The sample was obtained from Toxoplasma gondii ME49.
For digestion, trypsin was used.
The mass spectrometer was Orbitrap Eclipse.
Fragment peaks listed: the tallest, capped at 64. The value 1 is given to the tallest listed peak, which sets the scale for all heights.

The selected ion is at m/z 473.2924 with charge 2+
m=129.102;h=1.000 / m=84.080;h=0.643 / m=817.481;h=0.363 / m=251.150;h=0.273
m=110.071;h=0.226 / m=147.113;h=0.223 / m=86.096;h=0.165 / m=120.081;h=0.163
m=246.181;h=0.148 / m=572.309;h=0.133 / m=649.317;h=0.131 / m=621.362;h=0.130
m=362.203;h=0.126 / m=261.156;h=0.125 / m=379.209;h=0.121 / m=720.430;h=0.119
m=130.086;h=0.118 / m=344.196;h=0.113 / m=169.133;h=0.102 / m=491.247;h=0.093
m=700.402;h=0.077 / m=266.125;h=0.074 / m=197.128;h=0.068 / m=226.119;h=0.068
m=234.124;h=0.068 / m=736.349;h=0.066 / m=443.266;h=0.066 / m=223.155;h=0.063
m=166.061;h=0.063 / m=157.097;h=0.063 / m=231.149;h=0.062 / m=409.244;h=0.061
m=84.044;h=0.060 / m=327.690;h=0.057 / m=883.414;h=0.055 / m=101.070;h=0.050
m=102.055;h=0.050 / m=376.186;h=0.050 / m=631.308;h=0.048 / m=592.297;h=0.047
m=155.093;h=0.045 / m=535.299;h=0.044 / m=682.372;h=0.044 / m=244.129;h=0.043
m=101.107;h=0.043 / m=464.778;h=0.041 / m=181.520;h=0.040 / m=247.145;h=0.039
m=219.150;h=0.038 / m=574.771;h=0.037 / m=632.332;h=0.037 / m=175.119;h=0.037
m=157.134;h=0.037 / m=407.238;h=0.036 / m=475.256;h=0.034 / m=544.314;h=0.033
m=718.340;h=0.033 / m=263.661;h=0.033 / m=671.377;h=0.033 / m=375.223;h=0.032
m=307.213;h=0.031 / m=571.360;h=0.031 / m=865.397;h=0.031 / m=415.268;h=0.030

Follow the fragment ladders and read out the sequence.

Precursor at m/z 473.2924 and 2+, hence neutral mass 944.570 Da.

y fragments, read from the C-terminus, starting with one water and one proton (19.018):
y1 147.113: +128.095 = K
y2 246.181: +99.068 = V
y3 375.223: +129.042 = E
y5 621.362: +246.139 = tentatively F + V, order unknown
y6 720.430: +99.068 = V
y7 817.481: +97.051 = P
End of the y ladder to MH+: 128.10 = K

The b ladder begins at 1.007 (a proton) and is read from the N-terminus:
b? 571.360: +570.353 = a stretch of undetermined residues
b? 700.402: +129.042 = E
End of the b ladder to MH+ - H2O: 227.16 = tentatively K + V, order unknown

Result: KPV<246.139>EVK, incomplete where a mass is shown.

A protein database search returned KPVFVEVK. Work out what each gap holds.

The gap of 246.139 is FV, calculated 246.137.
Total: 944.570 Da calculated, 944.570 Da from the precursor.

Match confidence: 99%
Matched peaks: imm(E-18) = 84.044 | imm(K-17) = 84.080 | a_1 = 101.107 | imm(E) = 102.055 | imm(F) = 120.081 | y_1-18 = 129.102 | y_1-17 = 130.086 | y_1 = 147.113 | y_2 = 246.181 | b_3-18 = 307.213 | int PVF = 344.196 | y_3 = 375.223 | int FVE = 376.186 | y_7(2+) = 409.244 | int PVFV = 443.266 | p-17(2+) = 464.778 | int VFVE = 475.256 | b_5 = 571.360 | int PVFVE = 572.309 | y_5 = 621.362 | int PVFVEV = 671.377 | b_6 = 700.402 | y_6 = 720.430 | y_7 = 817.481